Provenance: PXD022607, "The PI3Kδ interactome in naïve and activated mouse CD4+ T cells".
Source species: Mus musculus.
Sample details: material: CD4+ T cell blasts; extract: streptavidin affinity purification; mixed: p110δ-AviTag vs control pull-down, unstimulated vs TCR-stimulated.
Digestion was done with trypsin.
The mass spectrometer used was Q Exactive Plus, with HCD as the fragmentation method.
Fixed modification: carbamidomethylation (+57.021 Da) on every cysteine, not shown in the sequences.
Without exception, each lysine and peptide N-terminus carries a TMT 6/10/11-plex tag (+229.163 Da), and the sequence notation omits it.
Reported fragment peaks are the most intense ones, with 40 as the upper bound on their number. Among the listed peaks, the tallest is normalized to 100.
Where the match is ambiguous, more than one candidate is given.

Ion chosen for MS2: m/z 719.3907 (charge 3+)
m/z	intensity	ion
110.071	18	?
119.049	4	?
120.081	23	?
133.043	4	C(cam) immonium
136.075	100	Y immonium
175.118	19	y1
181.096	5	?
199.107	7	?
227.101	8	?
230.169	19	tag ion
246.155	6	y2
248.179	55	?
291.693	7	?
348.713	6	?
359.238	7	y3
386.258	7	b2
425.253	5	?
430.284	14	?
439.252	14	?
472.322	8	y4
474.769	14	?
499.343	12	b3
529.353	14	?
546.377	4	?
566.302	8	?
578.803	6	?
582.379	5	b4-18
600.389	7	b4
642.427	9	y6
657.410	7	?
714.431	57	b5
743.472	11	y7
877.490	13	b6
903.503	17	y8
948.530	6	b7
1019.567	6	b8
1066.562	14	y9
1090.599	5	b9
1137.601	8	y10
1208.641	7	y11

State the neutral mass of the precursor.
Computed: 2155.150 Da. Method: (m/z − 1.00728) × 3.

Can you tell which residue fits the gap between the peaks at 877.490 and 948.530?
It works out to 71.040, which fits alanine (A) (residue mass 71.037).

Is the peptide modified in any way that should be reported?
No, there is none to report.

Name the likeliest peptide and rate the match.
VGLTNYAAAYCTGLLLAR
Certainty: almost certain, 99%

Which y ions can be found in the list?
y1, y2, y3, y4, y6, y7, y8, y9, y10 and y11.

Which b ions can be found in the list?
b2, b3, b4, b5, b6, b7, b8 and b9.

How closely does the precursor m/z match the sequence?
-7.4 ppm, based on a calculated m/z of 719.3960.